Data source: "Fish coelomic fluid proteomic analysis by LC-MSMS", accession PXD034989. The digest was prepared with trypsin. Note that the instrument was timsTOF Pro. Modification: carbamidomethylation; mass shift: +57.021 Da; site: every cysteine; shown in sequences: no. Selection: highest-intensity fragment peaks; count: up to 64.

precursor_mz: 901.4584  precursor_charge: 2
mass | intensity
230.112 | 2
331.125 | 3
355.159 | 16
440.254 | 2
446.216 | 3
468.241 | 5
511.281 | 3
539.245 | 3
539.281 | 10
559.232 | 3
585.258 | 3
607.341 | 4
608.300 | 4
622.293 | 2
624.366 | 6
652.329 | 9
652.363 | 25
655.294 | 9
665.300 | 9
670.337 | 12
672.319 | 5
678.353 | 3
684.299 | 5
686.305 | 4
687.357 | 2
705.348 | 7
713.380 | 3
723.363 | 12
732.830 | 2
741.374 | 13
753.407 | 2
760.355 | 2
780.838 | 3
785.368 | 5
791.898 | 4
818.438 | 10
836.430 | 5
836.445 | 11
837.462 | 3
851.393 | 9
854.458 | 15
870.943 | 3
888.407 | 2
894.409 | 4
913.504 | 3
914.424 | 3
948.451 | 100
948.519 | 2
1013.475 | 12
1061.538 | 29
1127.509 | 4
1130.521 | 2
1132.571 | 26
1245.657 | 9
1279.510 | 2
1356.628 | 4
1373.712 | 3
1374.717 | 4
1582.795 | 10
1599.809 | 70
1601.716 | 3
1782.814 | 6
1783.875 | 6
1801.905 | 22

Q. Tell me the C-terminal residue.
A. R (arginine).

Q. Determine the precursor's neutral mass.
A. 1800.902 Da; that is (m/z − 1.00728) times 2.

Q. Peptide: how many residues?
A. Residues: 17.

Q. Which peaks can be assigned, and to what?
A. 665.300 -> y6 | 851.393 -> y8 | 948.451 -> y9 | 1061.538 -> y10 | 1132.571 -> y11 | 1245.657 -> y12 | 1373.712 -> y13 | 687.357 -> y13++ | 1599.809 -> y15 | 670.337 -> b6 | 741.374 -> b7 | 854.458 -> b8 | 678.353 -> y13-H2O++ | 791.898 -> y15-NH3++ | 539.245 -> b5-H2O | 652.329 -> b6-H2O | 723.363 -> b7-H2O | 836.445 -> b8-H2O | 713.380 -> a7 | 1801.905 -> parent | 355.159 -> int. PEQ | 468.241 -> int. PEQL | 539.281 -> int. PEQLA | 652.363 -> int. PEQLAL | 1374.717 -> y13 isotope

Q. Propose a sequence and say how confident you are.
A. TTPEQLALPSVSCSVGR (confidence 99%)

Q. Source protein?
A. Zona pellucida sperm-binding protein 4-like (LOC116065541, A0A8D0A457, Sander lucioperca), residues 24 to 40.

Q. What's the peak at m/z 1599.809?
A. The ion at m/z 1599.809 is y15, corresponding to the last 15 residues (PEQLALPSVSCSVGR), charge 1+.